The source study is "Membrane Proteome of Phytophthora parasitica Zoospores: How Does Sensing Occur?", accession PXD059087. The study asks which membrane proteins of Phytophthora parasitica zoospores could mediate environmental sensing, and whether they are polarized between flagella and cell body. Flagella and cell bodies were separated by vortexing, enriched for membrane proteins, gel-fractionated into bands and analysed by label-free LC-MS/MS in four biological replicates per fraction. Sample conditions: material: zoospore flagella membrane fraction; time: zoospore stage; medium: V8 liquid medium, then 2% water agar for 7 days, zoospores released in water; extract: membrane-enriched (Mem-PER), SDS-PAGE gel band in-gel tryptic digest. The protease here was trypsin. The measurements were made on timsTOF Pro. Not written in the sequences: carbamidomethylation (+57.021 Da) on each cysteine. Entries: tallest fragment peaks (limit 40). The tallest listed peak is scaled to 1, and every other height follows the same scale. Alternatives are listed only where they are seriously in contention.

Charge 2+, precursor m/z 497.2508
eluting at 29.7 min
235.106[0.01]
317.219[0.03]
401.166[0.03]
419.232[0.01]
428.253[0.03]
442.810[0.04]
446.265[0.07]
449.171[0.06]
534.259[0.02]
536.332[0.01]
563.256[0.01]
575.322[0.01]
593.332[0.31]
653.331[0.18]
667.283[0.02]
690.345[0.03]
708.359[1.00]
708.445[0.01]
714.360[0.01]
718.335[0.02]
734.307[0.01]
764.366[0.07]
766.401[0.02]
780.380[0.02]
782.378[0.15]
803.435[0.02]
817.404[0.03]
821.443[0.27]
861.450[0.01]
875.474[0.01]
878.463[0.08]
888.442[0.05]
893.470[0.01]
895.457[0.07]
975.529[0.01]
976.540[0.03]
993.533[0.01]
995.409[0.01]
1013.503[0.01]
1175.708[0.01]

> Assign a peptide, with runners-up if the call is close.
1. DGLDFEGLK (prob. 0.99)

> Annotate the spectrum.
  317.219 y3
  401.166 b4
  428.253 y4-H2O
  446.265 y4
  449.171 internal-DFEG
  575.322 y5-H2O
  593.332 y5
  690.345 y6-H2O
  708.359 y6
  734.307 b7
  803.435 y7-H2O
  821.443 y7
  878.463 y8

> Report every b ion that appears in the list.
b4 and b7.

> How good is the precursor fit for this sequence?
The theoretical value, m/z 497.2480, yields a relative error of +5.6 ppm.

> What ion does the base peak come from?
m/z 708.359 is identified as y6, representing the last 6 residues (DFEGLK), charge 1+.